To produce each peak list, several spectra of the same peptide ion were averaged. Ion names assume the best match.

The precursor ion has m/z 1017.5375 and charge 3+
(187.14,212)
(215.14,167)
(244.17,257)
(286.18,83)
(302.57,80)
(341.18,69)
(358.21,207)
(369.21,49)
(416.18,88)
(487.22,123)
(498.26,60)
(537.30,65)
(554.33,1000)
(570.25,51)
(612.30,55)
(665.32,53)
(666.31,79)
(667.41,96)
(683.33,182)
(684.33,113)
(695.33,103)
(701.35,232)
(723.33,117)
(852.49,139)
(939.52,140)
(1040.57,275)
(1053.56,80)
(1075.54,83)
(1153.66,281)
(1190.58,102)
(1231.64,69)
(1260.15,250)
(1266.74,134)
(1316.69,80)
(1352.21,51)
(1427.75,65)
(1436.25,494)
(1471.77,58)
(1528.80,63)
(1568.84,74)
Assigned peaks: 187.14 [IT-CO internal], 215.14 [IT internal], 244.17 [y2], 341.18 [y3-NH3], 358.21 [y3], 537.30 [y5-NH3], 554.33 [y5], 667.41 [y6], 852.49 [y8], 939.52 [y9], 1040.57 [y10], 1153.66 [y11], 1266.74 [y12]
Hits:
1. NAPAAIGPYVQGVDLGNM[Oxidation]IITSGQIPVNPK, fairly high
Elemental formula: C135H220N36O42S; Share of listed intensity explained: 51%; Bond coverage: 9 of 29; Protein: 2-iminobutanoate/2-iminopropanoate deaminase (ridA, P0AF93); Organism: Escherichia coli

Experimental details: The sample was prepared from Escherichia coli. Fragmentation was carried out by HCD.